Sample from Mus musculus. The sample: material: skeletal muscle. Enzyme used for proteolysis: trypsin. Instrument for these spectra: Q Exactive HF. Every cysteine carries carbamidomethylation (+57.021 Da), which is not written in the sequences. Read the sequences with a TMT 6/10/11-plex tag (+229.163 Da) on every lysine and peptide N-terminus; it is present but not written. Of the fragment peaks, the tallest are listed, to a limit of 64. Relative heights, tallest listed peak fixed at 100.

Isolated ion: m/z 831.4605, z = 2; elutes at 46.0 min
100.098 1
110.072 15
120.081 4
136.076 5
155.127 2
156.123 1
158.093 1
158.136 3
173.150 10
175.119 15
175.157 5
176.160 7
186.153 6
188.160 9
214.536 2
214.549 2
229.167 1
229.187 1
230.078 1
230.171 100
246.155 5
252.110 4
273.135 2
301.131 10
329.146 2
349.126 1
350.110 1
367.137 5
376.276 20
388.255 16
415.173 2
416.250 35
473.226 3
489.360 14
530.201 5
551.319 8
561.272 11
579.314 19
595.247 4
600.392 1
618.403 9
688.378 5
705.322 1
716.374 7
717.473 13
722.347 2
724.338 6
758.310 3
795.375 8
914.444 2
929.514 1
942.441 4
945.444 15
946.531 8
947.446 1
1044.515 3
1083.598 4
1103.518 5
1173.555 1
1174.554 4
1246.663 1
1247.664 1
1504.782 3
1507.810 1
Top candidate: WYHNDVELK, 0.99
Mods: only the fixed ones | Chemical formula: C72[13C]8H118N16[15N]2O20 | Monoisotopic mass: 1660.8979 Da | Matched intensity: 70% | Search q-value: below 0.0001
Peak labels: [(230.171, "whole tag"), (416.250, "b1"), (376.276, "y1"), (579.314, "b2"), (388.255, "a1"), (945.444, "b5"), (110.072, "imm(H)"), (489.360, "y2"), (717.473, "y4"), (301.131, "internal YH"), (618.403, "y3"), (551.319, "a2"), (716.374, "b3"), (367.137, "internal HND"), (688.378, "a3"), (530.201, "internal YHND"), (136.076, "imm(Y)"), (1083.598, "y7"), (252.110, "internal HN"), (1044.515, "b6"), (473.226, "b5++"), (273.135, "internal YH-CO"), (329.146, "internal NDV"), (415.173, "internal YHN"), (1173.555, "b7"), (1247.664, "y8 isotope"), (230.078, "internal ND"), (600.392, "y3-H2O"), (929.514, "y6-NH3"), (1246.663, "y8")]